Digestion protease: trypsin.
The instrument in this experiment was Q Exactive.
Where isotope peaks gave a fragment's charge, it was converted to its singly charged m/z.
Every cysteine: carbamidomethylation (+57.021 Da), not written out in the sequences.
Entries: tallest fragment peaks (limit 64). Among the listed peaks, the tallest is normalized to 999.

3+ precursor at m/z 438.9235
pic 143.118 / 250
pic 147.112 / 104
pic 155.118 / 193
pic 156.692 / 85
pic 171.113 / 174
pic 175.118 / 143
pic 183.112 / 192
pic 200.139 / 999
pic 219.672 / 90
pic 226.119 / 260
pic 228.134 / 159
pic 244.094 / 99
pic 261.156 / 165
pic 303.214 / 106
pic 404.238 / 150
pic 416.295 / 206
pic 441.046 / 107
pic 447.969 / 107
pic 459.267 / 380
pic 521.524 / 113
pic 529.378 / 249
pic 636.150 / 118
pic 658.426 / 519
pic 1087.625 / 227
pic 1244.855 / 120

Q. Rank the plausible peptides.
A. {"NLGLMQEIIRK": "99%"}

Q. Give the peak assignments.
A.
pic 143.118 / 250 int(LG-CO)
pic 147.112 / 104 y1
pic 155.118 / 193 ?
pic 156.692 / 85 ?
pic 171.113 / 174 int(LG)
pic 175.118 / 143 ?
pic 183.112 / 192 ?
pic 200.139 / 999 a2
pic 219.672 / 90 ?
pic 226.119 / 260 ?
pic 228.134 / 159 b2
pic 244.094 / 99 ?
pic 261.156 / 165 ?
pic 303.214 / 106 y2
pic 404.238 / 150 ?
pic 416.295 / 206 y3
pic 441.046 / 107 ?
pic 447.969 / 107 ?
pic 459.267 / 380 y7++
pic 521.524 / 113 ?
pic 529.378 / 249 y4
pic 636.150 / 118 ?
pic 658.426 / 519 y5
pic 1087.625 / 227 y9
pic 1244.855 / 120 ?